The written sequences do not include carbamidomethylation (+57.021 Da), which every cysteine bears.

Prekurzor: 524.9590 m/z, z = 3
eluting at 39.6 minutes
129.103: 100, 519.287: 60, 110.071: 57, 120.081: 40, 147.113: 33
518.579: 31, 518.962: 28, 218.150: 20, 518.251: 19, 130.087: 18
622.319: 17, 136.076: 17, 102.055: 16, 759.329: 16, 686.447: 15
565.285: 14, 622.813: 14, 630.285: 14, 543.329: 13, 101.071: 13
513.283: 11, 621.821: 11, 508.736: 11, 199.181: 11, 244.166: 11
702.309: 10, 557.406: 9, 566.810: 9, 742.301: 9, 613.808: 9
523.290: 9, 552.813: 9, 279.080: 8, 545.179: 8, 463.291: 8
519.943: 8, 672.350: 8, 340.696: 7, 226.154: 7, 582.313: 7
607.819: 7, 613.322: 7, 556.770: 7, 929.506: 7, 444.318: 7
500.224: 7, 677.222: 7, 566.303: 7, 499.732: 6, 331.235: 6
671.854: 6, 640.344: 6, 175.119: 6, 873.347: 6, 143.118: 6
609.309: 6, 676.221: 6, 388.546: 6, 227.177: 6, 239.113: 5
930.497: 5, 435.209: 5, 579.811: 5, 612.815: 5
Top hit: QSREEEKEILIAK
Estimated probability: 99%
Mods: none
Chemical formula: C67H117N19O24
Theoretical neutral mass: 1571.8519 Da
Mass error: +2.1 ppm
Cleavages seen: 8 of 12
Measured neutral mass: 1571.855 Da
Residues the ladder does not order: Q1-E5
Marked peaks:
129.103: 100 [y1-H2O], 519.287: 60 [parent-NH3+++], 110.071: 57 [?], 120.081: 40 [?], 147.113: 33 [y1]
518.579: 31 [?], 518.962: 28 [?], 218.150: 20 [y2], 518.251: 19 [?], 130.087: 18 [y1-NH3]
622.319: 17 [?], 136.076: 17 [?], 102.055: 16 [immonium E], 759.329: 16 [b6], 686.447: 15 [y6]
565.285: 14 [b9++], 622.813: 14 [?], 630.285: 14 [b5], 543.329: 13 [?], 101.071: 13 [a1]
513.283: 11 [?], 621.821: 11 [b10++], 508.736: 11 [b8++], 199.181: 11 [?], 244.166: 11 [?]
702.309: 10 [?], 557.406: 9 [y5], 566.810: 9 [?], 742.301: 9 [b6-NH3], 613.808: 9 [?]
523.290: 9 [?], 552.813: 9 [?], 279.080: 8 [?], 545.179: 8 [?], 463.291: 8 [y8-H2O++]
519.943: 8 [?], 672.350: 8 [?], 340.696: 7 [?], 226.154: 7 [?], 582.313: 7 [?]
607.819: 7 [?], 613.322: 7 [b10-H2O++ isotope], 556.770: 7 [b9-NH3++], 929.506: 7 [?], 444.318: 7 [y4]
500.224: 7 [b8-NH3++], 677.222: 7 [?], 566.303: 7 [?], 499.732: 6 [b8-H2O++], 331.235: 6 [y3]
671.854: 6 [?], 640.344: 6 [?], 175.119: 6 [?], 873.347: 6 [?], 143.118: 6 [?]
609.309: 6 [?], 676.221: 6 [?], 388.546: 6 [?], 227.177: 6 [?], 239.113: 5 [?]
930.497: 5 [?], 435.209: 5 [b7-H2O++], 579.811: 5 [?], 612.815: 5 [b10-H2O++]

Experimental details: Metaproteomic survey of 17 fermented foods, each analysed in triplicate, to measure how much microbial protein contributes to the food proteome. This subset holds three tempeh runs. Protease: trypsin. Run on Orbitrap Exploris 480, fragmented with HCD.